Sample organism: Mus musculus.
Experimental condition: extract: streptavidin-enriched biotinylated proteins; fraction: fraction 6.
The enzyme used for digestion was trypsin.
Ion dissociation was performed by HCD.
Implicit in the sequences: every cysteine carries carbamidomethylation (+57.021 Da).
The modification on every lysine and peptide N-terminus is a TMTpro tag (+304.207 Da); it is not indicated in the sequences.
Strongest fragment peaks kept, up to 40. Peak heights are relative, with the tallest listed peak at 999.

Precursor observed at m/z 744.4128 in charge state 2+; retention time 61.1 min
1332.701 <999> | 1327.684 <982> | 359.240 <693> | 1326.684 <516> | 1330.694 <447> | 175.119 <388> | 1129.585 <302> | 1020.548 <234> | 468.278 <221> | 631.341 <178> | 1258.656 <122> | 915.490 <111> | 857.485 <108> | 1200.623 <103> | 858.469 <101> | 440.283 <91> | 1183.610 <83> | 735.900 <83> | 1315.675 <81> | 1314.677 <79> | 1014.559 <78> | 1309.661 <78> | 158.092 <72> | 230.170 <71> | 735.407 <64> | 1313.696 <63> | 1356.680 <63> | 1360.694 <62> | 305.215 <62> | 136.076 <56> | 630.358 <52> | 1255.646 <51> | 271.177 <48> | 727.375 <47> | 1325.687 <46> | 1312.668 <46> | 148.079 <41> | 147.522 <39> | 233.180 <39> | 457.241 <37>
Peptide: YYLNGVDALR (prob. 0.99)
PTMs: only the fixed ones; Elemental formula: C62[13C]7H107N15[15N]2O19; Theoretical neutral mass: 1486.8105 Da; Mass error: +0.4 ppm; Intensity explained: 45%; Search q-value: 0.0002; Measured neutral mass: 1486.811 Da; Order taken from the database: L3-N4
Fragment matches: 136.076 = immonium Y | 158.092 = y1-NH3 | 175.119 = y1 | 271.177 = y2-NH3 | 305.215 = cleaved tag | 359.240 = y3 | 440.283 = a1 | 457.241 = y4-NH3 | 468.278 = b1 | 630.358 = y6 | 631.341 = b2 | 727.375 = y7-NH3 | 735.407 = precursor-H2O²⁺ | 735.900 = precursor-NH3²⁺ | 857.485 = y8 | 858.469 = b4 | 915.490 = b5 | 1014.559 = b6 | 1020.548 = y9 | 1129.585 = b7 | 1200.623 = b8 | 1313.696 = b9